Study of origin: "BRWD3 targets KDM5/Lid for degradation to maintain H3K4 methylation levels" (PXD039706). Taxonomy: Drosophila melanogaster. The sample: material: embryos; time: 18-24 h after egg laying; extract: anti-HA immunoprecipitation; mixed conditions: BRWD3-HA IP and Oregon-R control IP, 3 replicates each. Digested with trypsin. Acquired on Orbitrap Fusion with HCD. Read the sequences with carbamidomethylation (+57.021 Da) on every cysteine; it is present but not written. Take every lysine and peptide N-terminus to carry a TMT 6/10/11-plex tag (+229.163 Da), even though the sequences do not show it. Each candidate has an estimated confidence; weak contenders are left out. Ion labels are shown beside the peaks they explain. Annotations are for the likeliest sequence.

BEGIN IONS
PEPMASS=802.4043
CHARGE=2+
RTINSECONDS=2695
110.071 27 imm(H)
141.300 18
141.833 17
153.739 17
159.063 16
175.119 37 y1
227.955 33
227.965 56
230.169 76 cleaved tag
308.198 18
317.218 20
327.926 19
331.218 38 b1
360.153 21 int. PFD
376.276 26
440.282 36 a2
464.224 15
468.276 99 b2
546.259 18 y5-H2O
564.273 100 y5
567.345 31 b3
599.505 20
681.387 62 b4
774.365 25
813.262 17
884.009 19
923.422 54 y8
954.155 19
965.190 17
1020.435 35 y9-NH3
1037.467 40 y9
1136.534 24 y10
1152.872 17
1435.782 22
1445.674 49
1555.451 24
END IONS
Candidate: THVNPFDTSNSR, 99%
PTMs: only the fixed ones; Chemical formula: C65[13C]4H107N20[15N]O23; Monoisotopic mass: 1602.7953 Da; Mass error: -0.8 ppm; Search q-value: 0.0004; Neutral mass: 1602.794 Da